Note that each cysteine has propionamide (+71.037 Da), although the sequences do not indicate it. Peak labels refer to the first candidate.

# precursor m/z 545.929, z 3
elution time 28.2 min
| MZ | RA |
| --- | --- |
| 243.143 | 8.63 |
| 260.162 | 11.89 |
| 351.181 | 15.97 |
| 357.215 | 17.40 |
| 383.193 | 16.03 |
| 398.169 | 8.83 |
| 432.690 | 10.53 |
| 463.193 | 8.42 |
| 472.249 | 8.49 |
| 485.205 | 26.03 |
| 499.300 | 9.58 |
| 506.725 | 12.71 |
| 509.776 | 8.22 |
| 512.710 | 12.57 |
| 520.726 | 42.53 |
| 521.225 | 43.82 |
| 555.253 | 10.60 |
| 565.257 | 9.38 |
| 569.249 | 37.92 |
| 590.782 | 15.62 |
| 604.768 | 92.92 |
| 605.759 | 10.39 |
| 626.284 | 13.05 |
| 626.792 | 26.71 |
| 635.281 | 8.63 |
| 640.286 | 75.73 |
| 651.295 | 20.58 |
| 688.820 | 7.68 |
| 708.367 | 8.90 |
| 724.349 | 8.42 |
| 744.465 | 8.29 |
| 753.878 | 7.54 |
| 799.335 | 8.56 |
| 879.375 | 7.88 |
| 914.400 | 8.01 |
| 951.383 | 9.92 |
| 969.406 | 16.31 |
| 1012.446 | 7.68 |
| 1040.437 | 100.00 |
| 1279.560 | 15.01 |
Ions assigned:
* 1040.437 = b9
* 604.768 = b11²⁺
* 640.286 = b12²⁺
* 521.225 = b9²⁺ M+1
* 520.726 = b9²⁺
* 569.249 = b10²⁺
* 485.205 = b8²⁺
* 651.295 = b5
* 357.215 = y3
* 969.406 = b8
* 351.181 = b3
* 1279.560 = b12
* 260.162 = y2
* 951.383 = b8-H2O
* 688.820 = b13²⁺
* 1012.446 = a9
Best match: NVHYHCSGAPAAPLQ
ID confidence: 99%
Alternatives: none in contention
Modified residues: only the fixed ones
Formula: C71H106N22O21S
Theoretical neutral mass: 1634.7624 Da
Protein: Calcium/calmodulin-dependent protein kinase type II subunit gamma (CAMK2G, Q13555)
Location: 544-558
Organism: Homo sapiens
Observed mass: 1634.765 Da
Residues the ladder does not order: N1-H3, Y4-H5, C6-G8, L14-Q15

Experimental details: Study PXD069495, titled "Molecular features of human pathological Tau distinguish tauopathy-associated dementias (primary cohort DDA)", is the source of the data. The sample comes from Homo sapiens. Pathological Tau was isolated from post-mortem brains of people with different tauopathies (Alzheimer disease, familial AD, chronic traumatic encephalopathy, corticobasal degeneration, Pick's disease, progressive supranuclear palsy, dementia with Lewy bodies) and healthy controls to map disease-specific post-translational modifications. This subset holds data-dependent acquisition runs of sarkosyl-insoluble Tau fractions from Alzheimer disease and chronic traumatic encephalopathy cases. Proteolysis was carried out with trypsin. Source instrument: timsTOF Pro.